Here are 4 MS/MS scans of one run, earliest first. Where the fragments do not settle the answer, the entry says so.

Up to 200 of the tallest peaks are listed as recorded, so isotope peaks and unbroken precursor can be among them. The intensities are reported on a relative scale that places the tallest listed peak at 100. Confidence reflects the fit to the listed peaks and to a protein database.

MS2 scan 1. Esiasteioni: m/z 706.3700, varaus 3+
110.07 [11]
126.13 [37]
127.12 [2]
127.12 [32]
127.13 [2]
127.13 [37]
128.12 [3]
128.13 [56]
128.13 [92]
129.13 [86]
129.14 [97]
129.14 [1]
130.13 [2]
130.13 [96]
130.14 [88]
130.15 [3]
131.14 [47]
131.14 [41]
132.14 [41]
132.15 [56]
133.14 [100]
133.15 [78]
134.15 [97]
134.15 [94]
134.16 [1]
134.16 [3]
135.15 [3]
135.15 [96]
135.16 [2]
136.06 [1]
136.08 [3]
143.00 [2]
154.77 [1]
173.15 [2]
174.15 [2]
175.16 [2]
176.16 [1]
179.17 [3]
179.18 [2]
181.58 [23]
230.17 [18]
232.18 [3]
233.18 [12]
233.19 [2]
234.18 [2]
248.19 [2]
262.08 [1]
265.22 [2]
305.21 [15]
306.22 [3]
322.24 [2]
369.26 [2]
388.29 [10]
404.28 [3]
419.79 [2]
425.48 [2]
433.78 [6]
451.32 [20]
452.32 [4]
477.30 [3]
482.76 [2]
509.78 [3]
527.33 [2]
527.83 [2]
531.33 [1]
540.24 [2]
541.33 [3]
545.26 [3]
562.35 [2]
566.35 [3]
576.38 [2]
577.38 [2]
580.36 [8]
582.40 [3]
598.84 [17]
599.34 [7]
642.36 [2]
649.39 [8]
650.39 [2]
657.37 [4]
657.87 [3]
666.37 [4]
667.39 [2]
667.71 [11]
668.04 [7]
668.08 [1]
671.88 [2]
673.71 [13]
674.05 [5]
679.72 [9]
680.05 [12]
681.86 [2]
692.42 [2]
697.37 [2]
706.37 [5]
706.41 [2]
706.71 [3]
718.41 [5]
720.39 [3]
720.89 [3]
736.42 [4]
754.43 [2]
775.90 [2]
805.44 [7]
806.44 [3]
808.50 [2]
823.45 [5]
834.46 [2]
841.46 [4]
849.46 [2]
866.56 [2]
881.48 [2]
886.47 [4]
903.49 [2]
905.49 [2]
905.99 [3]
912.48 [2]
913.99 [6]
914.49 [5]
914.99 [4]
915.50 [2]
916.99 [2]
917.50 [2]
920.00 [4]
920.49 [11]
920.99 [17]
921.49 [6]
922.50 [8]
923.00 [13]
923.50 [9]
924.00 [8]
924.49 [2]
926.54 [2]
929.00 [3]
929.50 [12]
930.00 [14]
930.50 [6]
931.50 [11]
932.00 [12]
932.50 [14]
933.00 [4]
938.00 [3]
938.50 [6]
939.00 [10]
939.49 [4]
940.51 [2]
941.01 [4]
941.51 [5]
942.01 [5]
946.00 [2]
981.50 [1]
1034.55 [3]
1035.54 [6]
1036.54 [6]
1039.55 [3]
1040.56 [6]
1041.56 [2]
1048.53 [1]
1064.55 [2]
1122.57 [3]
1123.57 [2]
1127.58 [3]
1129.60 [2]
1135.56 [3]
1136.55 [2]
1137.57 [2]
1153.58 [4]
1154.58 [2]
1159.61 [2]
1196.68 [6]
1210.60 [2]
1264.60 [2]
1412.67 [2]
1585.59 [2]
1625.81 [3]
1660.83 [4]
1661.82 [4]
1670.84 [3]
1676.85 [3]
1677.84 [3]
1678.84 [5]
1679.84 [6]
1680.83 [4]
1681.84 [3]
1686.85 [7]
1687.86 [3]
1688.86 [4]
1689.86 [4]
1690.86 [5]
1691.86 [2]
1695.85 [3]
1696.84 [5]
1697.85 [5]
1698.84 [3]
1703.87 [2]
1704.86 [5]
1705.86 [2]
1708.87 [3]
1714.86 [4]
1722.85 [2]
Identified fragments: 451.32 is y1+ +K(tmtpro), 580.36 is y2+ +E, 667.39 is y3+ +S, 369.26 is b1++ +(tmtpro)-K(tmtpro), 866.56 is b2+ +E, 433.78 is b2++, 477.30 is b3++ +S, 541.33 is b4++ +Q, 1196.68 is b5+ +D, 598.84 is b5++, 642.36 is b6++ +S, 562.35 is y2-H2O+, 649.39 is y3-H2O+, 736.42 is y4-H3PO4+, 823.45 is y5-H3PO4+, 1153.58 is y8-H3PO4+, 720.39 is b8-H3PO4++, 673.71 is precursor-H3PO4+++, 706.37 is precursor+++, 305.21 is intact tag, 126.13 is reporter ion, 127.12 is reporter ion, 127.12 is reporter ion, 127.13 is reporter ion, 127.13 is reporter ion, 128.12 is reporter ion, 128.13 is reporter ion, 128.13 is reporter ion, 129.13 is reporter ion, 129.14 is reporter ion, 129.14 is reporter ion, 130.13 is reporter ion, 130.13 is reporter ion, 130.14 is reporter ion, 130.15 is reporter ion, 131.14 is reporter ion, 131.14 is reporter ion, 132.14 is reporter ion, 132.15 is reporter ion, 133.14 is reporter ion, 133.15 is reporter ion, 134.15 is reporter ion, 134.15 is reporter ion, 134.16 is reporter ion, 134.16 is reporter ion, 135.15 is reporter ion, 135.15 is reporter ion, 135.16 is reporter ion, 306.22 is intact tag iso1, 452.32 is y1+ iso1, 599.34 is b5++ iso1, 650.39 is y3-H2O+ iso1, 674.05 is precursor-H3PO4+++ iso1, 706.71 is precursor+++ iso1, 720.89 is b8-H3PO4++ iso1, 1154.58 is y8-H3PO4+ iso1
Candidates, best first:
1) (tmtpro)-K(tmtpro)ESQDSS(ph)SEK(tmtpro) (0.55)
2) (tmtpro)-K(tmtpro)ESQDSSS(ph)EK(tmtpro) (0.40)

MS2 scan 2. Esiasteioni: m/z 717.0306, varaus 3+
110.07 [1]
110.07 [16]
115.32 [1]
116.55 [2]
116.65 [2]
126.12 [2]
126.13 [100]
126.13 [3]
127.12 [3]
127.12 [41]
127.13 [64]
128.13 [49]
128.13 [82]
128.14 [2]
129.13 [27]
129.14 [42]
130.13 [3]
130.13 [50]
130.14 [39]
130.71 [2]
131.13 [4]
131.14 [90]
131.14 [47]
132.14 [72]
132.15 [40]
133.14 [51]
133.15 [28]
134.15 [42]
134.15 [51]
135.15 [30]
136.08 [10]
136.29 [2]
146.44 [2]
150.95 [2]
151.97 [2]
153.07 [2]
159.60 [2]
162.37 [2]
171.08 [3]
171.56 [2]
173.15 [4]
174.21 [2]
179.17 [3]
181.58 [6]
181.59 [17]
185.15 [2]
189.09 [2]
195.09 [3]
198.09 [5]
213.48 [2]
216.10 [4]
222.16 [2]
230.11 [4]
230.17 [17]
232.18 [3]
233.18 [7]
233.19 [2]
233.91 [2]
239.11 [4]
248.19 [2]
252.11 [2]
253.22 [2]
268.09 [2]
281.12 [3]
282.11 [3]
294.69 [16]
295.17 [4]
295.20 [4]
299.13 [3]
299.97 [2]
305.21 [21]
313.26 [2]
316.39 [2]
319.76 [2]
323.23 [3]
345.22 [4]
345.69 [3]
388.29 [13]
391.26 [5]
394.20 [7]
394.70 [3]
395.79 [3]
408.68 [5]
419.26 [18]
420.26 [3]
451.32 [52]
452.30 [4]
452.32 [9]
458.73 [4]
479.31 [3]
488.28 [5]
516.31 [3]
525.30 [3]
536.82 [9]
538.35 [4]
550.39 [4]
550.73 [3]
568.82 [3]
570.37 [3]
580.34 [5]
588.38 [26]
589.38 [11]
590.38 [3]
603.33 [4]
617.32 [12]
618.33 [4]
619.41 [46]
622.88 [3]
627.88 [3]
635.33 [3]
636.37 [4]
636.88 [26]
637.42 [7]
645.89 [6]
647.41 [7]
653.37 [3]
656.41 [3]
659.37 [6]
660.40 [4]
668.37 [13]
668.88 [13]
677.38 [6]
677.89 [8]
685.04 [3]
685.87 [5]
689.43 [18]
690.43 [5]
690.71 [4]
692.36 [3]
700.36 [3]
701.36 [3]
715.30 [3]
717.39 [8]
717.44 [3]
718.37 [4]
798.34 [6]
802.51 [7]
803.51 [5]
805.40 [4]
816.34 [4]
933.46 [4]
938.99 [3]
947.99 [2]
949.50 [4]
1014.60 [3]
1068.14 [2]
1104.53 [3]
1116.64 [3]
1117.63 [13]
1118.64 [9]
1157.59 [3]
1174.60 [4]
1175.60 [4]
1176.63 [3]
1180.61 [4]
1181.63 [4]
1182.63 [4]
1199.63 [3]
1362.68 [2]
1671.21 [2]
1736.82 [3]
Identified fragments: 451.32 is y1+ +K(tmtpro), 588.38 is y2+ +H, 294.69 is y2++, 689.43 is y3+ +T, 345.22 is y3++, 802.51 is y4+ +L, 516.31 is y6++ +TQ, 419.26 is b1+ +(tmtpro)-N, 715.30 is b3+ +S(ph)E, 816.34 is b4+ +T, 570.37 is y2-H2O+, 1014.60 is y6-NH3+, 488.28 is b2-H3PO4+, 617.32 is b3-H3PO4+, 798.34 is b4-H2O+, 805.40 is b5-H3PO4+, 933.46 is b6-H3PO4+, 1362.68 is b10-H3PO4+, 391.26 is a1+, 110.07 is imm. H, 305.21 is intact tag, 126.12 is reporter ion, 126.13 is reporter ion, 126.13 is reporter ion, 127.12 is reporter ion, 127.12 is reporter ion, 127.13 is reporter ion, 128.13 is reporter ion, 128.13 is reporter ion, 128.14 is reporter ion, 129.13 is reporter ion, 129.14 is reporter ion, 130.13 is reporter ion, 130.13 is reporter ion, 130.14 is reporter ion, 131.13 is reporter ion, 131.14 is reporter ion, 131.14 is reporter ion, 132.14 is reporter ion, 132.15 is reporter ion, 133.14 is reporter ion, 133.15 is reporter ion, 134.15 is reporter ion, 134.15 is reporter ion, 135.15 is reporter ion, 295.20 is y2++ iso1, 420.26 is b1+ iso1, 452.32 is y1+ iso1, 589.38 is y2+ iso1, 590.38 is y2+ iso2, 618.33 is b3-H3PO4+ iso1, 690.43 is y3+ iso1, 803.51 is y4+ iso1
Candidates, best first:
1) (tmtpro)-NS(ph)ETSQSTQLTHK(tmtpro) (0.95)
Formula: C74[13C]14H148N21[15N]4O34P
Matched intensity: 71%

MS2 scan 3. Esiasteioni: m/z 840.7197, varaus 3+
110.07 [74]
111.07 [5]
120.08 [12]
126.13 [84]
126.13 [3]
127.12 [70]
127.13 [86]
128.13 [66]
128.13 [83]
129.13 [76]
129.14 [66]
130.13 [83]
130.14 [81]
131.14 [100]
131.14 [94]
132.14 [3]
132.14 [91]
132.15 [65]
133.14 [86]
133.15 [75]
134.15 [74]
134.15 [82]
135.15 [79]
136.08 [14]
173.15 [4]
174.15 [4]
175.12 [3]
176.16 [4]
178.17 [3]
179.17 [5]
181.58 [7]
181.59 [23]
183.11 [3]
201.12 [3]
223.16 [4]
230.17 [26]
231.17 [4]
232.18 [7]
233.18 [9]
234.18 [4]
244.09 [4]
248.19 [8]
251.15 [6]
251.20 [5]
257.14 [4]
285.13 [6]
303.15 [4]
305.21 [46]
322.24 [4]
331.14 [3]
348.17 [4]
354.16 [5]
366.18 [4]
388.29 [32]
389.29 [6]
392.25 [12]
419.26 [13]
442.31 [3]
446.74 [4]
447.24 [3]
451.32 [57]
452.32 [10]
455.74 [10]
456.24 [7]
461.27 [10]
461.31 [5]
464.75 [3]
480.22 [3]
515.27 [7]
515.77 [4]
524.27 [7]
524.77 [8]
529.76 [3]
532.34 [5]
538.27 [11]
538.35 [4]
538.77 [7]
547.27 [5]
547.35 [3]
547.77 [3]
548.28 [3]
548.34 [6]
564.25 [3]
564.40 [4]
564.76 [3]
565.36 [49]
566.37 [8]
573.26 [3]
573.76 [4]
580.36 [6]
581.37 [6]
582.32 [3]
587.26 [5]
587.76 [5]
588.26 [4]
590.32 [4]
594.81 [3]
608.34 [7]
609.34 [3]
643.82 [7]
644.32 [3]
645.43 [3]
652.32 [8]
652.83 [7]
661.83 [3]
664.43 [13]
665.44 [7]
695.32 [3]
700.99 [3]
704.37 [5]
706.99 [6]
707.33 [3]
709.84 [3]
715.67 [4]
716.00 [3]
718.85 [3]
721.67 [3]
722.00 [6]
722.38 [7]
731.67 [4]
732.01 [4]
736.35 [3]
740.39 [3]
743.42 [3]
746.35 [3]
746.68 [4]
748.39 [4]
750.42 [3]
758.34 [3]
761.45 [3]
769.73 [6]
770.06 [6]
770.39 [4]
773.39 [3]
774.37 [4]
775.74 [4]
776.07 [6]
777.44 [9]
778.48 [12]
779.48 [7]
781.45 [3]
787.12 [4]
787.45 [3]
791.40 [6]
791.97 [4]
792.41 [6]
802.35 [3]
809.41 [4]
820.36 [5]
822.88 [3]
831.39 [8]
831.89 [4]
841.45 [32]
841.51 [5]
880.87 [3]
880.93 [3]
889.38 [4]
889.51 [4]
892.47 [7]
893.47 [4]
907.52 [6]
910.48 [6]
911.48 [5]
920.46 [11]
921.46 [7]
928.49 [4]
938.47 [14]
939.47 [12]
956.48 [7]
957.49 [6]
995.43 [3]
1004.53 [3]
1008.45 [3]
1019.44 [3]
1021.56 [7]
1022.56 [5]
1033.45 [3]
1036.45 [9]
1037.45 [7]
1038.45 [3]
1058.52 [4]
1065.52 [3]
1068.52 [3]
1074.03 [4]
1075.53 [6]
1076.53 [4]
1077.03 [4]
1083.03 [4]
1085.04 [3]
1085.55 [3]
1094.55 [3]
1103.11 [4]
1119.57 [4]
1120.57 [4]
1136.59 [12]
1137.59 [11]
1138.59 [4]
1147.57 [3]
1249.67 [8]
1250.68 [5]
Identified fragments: 451.32 is y1+ +K(tmtpro), 565.36 is y2+ +N, 664.43 is y3+ +V, 778.48 is y4+ +N, 907.52 is y5+ +E, 1021.56 is y6+ +N, 1136.59 is y7+ +D, 1249.67 is y8+ +L, 392.25 is b1+ +(tmtpro)-S, 820.36 is b4+ +S(ph)FN, 547.35 is y2-H2O+, 548.34 is y2-NH3+, 761.45 is y4-NH3+, 889.51 is y5-H2O+, 1004.53 is y6-NH3+, 1119.57 is y7-NH3+, 461.27 is b2-H3PO4+, 608.34 is b3-H3PO4+, 722.38 is b4-H3PO4+, 802.35 is b4-H2O+, 889.38 is b5-H3PO4+, 1036.45 is b6-H3PO4+, 587.26 is b7-H3PO4++, 758.34 is b10-H3PO4++, 366.18 is int(HLD), 480.22 is int(HLDN), 110.07 is imm. H, 120.08 is imm. F, 305.21 is intact tag, 126.13 is reporter ion, 126.13 is reporter ion, 127.12 is reporter ion, 127.13 is reporter ion, 128.13 is reporter ion, 128.13 is reporter ion, 129.13 is reporter ion, 129.14 is reporter ion, 130.13 is reporter ion, 130.14 is reporter ion, 131.14 is reporter ion, 131.14 is reporter ion, 132.14 is reporter ion, 132.14 is reporter ion, 132.15 is reporter ion, 133.14 is reporter ion, 133.15 is reporter ion, 134.15 is reporter ion, 134.15 is reporter ion, 135.15 is reporter ion, 111.07 is imm. H iso1, 452.32 is y1+ iso1, 566.37 is y2+ iso1, 587.76 is b7-H3PO4++ iso1, 588.26 is b7-H3PO4++ iso2, 609.34 is b3-H3PO4+ iso1, 665.44 is y3+ iso1, 779.48 is y4+ iso1, 1022.56 is y6+ iso1, 1037.45 is b6-H3PO4+ iso1, 1038.45 is b6-H3PO4+ iso2, 1120.57 is y7-NH3+ iso1, 1137.59 is y7+ iso1, 1138.59 is y7+ iso2, 1250.68 is y8+ iso1
Candidates, best first:
1) (tmtpro)-SS(ph)FNS(ph)FHLDNENVNK(tmtpro) (0.98)
Formula: C91[13C]14H162N24[15N]4O39P2
Matched intensity: 72%

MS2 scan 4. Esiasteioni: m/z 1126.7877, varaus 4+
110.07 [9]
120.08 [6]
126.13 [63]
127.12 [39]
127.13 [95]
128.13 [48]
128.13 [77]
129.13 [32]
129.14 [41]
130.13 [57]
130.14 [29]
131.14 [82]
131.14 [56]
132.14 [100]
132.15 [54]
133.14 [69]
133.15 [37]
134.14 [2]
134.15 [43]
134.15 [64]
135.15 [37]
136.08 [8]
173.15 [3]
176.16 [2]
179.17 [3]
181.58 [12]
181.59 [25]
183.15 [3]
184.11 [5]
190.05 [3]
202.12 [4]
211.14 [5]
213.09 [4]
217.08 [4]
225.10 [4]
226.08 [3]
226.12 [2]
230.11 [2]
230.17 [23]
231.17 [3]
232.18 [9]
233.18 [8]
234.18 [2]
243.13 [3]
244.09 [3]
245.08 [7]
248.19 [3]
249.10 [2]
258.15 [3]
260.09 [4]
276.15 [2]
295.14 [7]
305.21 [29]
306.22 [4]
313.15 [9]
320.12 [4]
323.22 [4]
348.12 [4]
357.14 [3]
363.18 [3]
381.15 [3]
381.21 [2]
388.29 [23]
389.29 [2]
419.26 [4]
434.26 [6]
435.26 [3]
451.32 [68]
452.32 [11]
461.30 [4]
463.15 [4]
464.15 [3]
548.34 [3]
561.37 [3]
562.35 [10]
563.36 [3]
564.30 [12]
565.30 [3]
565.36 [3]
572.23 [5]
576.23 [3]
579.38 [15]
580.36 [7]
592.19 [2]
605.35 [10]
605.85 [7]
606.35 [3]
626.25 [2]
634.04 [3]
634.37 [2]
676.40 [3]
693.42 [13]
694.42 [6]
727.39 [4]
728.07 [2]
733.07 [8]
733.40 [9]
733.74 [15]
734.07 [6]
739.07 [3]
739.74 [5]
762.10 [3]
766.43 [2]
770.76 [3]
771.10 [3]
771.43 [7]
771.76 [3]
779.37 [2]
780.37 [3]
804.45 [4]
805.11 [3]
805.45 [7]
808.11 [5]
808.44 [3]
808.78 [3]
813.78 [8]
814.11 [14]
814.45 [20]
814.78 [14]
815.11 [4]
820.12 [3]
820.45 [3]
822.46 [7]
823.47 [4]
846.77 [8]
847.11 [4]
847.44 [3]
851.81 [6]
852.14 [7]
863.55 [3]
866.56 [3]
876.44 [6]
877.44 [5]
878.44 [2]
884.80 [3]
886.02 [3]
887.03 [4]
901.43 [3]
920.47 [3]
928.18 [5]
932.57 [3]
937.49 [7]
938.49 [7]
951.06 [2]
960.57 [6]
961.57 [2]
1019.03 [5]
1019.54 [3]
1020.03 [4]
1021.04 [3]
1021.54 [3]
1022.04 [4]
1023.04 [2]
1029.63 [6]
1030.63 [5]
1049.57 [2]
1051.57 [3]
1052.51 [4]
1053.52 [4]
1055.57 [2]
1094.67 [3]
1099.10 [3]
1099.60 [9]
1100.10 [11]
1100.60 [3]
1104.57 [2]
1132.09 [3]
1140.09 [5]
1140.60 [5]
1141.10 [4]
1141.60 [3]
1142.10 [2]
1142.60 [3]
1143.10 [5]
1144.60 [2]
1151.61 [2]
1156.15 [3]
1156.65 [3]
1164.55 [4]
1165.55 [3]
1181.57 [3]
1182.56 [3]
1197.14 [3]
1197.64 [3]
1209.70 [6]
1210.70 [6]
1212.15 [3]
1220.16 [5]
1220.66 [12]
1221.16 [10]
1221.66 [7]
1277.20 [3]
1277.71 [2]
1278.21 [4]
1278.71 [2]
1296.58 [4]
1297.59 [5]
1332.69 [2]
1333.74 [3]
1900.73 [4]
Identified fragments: 451.32 is y1+ +K(tmtpro), 579.38 is y2+ +Q, 693.42 is y3+ +N, 822.46 is y4+ +E, 937.49 is y5+ +D, 1052.51 is y6+ +D, 1296.58 is y8+ +DE, 434.26 is b1+ +(tmtpro)-E, 866.56 is b2+ +K(tmtpro), 1094.67 is b4+ +VE, 1209.70 is b5+ +D, 605.35 is b5++, 886.02 is b7++ +EK(tmtpro), 561.37 is y2-H2O+, 562.35 is y2-NH3+, 676.40 is y3-NH3+, 804.45 is y4-H2O+, 920.47 is y5-NH3+, 1099.10 is b11-H3PO4++, 1220.16 is b13-H3PO4++, 136.08 is imm. Y, 305.21 is intact tag, 126.13 is reporter ion, 127.12 is reporter ion, 127.13 is reporter ion, 128.13 is reporter ion, 128.13 is reporter ion, 129.13 is reporter ion, 129.14 is reporter ion, 130.13 is reporter ion, 130.14 is reporter ion, 131.14 is reporter ion, 131.14 is reporter ion, 132.14 is reporter ion, 132.15 is reporter ion, 133.14 is reporter ion, 133.15 is reporter ion, 134.14 is reporter ion, 134.15 is reporter ion, 134.15 is reporter ion, 135.15 is reporter ion, 306.22 is intact tag iso1, 435.26 is b1+ iso1, 452.32 is y1+ iso1, 563.36 is y2-NH3+ iso1, 605.85 is b5++ iso1, 606.35 is b5++ iso2, 694.42 is y3+ iso1, 823.47 is y4+ iso1, 938.49 is y5+ iso1, 1053.52 is y6+ iso1, 1210.70 is b5+ iso1, 1220.66 is b13-H3PO4++ iso1, 1221.16 is b13-H3PO4++ iso2, 1221.66 is b13-H3PO4++ iso3, 1297.59 is y8+ iso1
Candidates, best first:
1) (tmtpro)-EK(tmtpro)VEDEK(tmtpro)QS(ph)NDIEILDS(ph)YDEDDENQK(tmtpro) (0.70)
2) (tmtpro)-EK(tmtpro)VEDEK(tmtpro)QS(ph)NDIEILDSY(ph)DEDDENQK(tmtpro) (0.25)

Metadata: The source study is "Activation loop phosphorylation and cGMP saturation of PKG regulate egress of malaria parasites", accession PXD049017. The sample derives from Plasmodium falciparum 3D7. The study examines how stimulation loop phosphorylation (T695) and cGMP binding regulate the Plasmodium falciparum cGMP-dependent protein kinase PKG during egress. Schizonts from a PKG-GFP control line and rapamycin-treated T695A and T695E mutant lines were synchronised with compound 2, released for 15 minutes, and profiled by TMTpro 18-plex phosphoproteomics. All conditions are mixed in each run. The sample: strain: 3D7; material: schizonts; treatment: compound 2 for 2 h then washout for 15 min; extract: phosphopeptides (SMOAC TiO2 and Fe-NTA), high pH reversed-phase fraction; tmt mix: PKG-GFP control, pkg T695A and pkg T695E lines (rapamycin treated), 3 biological x 2 technical replicates; fraction: 4. Proteolysis was carried out with trypsin. MS/MS on Orbitrap Eclipse, fragmentation by HCD.